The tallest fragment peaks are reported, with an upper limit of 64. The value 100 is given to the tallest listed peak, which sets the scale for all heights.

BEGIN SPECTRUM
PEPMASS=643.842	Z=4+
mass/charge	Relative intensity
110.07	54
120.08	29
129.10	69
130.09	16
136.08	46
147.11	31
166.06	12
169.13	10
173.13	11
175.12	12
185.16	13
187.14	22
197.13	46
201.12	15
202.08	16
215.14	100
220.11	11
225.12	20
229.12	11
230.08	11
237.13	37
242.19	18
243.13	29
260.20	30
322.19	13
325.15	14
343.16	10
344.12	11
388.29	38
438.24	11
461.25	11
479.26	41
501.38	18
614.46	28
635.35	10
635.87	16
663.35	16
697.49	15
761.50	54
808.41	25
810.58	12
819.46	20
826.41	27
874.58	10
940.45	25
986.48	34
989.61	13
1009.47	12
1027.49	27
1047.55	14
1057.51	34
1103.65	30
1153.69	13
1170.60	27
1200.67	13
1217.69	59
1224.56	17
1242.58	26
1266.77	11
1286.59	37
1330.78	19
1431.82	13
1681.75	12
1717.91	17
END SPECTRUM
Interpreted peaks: 147.11 y1 +K | 260.20 y2 +L | 388.29 y3 +K | 501.38 y4 +I | 614.46 y5 +L | 761.50 y6 +M[+15.9949] | 874.58 y7 +I | 989.61 y8 +D | 1103.65 y9 +N | 1217.69 y10 +N | 1330.78 y11 +L | 1431.82 y12 +T | 1047.55 y18(2+) | 243.13 b2 +[+42.0106]-SI | 479.26 b4 +VH | 663.35 b6 +PS | 826.41 b7 +Y | 940.45 b8 +N | 1027.49 b9 +S | 1242.58 b11 +NT | 129.10 y1-H2O | 130.09 y1-NH3 | 242.19 y2-H2O | 697.49 y6-CH4SO | 810.58 y7-CH4SO | 1153.69 y10-CH4SO | 1200.67 y10-NH3 | 1266.77 y11-CH4SO | 225.12 b2-H2O | 461.25 b4-H2O | 1009.47 b9-H2O | 1224.56 b11-H2O | 1681.75 b15-NH3 | 215.14 a2 | 635.35 a6 | 201.12 DI-CO internal | 202.08 NS internal | 229.12 DI internal | 230.08 ND internal | 237.13 VH internal | 343.16 NDI internal | 344.12 NND internal | 110.07 imm(H) | 136.08 imm(Y)
Best match: [+42.0106]-SIVHPSYNSNTLNNDIM[+15.9949]LIKLK, probability 0.85
Molecular formula: C113H186N30O36S | Theoretical neutral mass: 2571.3367 Da | Share of listed intensity explained: 73% | Cleavages seen: 18 of 21 | Source protein: Serine protease 1 (PRSS1, P00760) | Protein positions: 93-114 | Taxon: Bos taurus | Residues the ladder does not order: S1-I2, V3-H4, P5-S6

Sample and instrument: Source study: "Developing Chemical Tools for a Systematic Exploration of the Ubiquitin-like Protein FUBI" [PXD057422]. In terms of species, the sample is from Homo sapiens. Sample conditions: strain: HEK293T; material: cell lysate pulldown; extract: neutravidin affinity pulldown. The digestion used trypsin. Spectra were acquired on Orbitrap Exploris 480. Fragments with a clear isotope pattern were recalculated as singly charged ions.